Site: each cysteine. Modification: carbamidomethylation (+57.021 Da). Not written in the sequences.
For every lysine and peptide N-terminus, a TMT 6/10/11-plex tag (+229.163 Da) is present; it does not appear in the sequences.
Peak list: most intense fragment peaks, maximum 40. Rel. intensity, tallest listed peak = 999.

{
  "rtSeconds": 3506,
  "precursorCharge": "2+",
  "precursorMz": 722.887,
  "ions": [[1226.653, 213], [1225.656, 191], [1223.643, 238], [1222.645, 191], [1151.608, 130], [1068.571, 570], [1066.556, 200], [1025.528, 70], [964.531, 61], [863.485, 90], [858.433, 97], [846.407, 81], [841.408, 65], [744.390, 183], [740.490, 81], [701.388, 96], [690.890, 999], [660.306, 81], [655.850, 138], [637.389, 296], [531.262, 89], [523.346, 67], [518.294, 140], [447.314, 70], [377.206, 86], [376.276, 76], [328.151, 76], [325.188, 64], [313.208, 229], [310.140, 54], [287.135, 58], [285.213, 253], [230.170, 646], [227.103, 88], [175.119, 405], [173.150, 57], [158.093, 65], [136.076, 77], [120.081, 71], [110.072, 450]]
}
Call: M(+15.99)PLNPETLER, probability 99%
Modified residues: oxidation on M1
Bonds covered: 5 of 9
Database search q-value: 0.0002
Residues whose order the peaks leave open: P2-L3, P5-E6, T7-E9
Identified fragments:
p-CH4SO++ 690.89
whole tag 230.17
y9 1068.57
y1 175.12
b4-CH4SO 637.39
y6 744.39
y4 518.29
y7 858.43
b4 701.39
b6-CH4SO 863.49
b1 377.21
internal-PET 328.15
b3-CH4SO 523.35
y7-NH3 841.41
y1-NH3 158.09
internal-PLN 325.19
b7-CH4SO 964.53
y2-NH3 287.14
internal-PET-H2O 310.14

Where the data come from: Material from Drosophila melanogaster was analysed. Sample conditions: extract: iPOND streptavidin pull-down of EdU-labelled nascent chromatin; multiplexed conditions: EdU pulse and thymidine chase replicates. Digestion of the proteins employed trypsin. Dissociation method: HCD.